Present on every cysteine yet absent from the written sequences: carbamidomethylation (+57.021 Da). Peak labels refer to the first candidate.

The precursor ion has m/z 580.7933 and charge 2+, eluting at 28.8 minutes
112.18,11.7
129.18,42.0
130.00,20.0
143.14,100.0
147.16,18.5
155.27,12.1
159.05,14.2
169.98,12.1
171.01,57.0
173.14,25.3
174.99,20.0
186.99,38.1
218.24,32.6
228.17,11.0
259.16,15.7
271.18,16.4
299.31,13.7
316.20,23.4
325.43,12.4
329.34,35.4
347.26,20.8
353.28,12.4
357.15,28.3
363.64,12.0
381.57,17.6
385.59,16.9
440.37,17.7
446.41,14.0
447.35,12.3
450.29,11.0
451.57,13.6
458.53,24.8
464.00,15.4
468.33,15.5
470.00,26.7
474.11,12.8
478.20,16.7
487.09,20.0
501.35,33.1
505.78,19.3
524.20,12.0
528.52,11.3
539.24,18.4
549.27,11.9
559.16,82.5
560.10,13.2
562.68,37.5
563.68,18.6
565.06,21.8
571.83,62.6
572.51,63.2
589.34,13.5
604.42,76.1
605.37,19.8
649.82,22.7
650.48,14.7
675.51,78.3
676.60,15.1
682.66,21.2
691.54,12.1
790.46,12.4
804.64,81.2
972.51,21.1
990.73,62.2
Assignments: y1+ +K (147.16), y2+ +A (218.24), y3+ +E (347.26), y4+ +V (446.41), y6+ +GT (604.42), y7+ +A (675.51), y8+ +E (804.64), y10+ +GE (990.73), b2+ +GL (171.01), b3+ +G (228.17), b4+ +E (357.15), y1-H2O+ (129.18), y10-H2O+ (972.51), b5-H2O+ (468.33), b6-H2O+ (539.24), a2+ (143.14), precursor-H2O++ (571.83), y6+ isotope (605.37), y7+ isotope (676.60)
Top candidate: GLGEEAGTVEAK
Estimated confidence: 99%
Modified residues: none | Elemental formula: C48H81N13O20 | Mass error: -0.0 ppm | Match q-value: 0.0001 | Species: Methylorubrum extorquens | Neutral mass: 1159.572 Da | Residues the ladder does not order: G1-L2, G7-T8

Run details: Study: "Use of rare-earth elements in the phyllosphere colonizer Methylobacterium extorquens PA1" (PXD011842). Sample from Methylorubrum extorquens PA1. Sample conditions: strain: PA1; material: bacterial cells. The proteins were cleaved with trypsin. Instrument: Orbitrap Fusion; fragmentation: HCD. Fragments were measured at unit resolution, so match them within 0.5 m/z.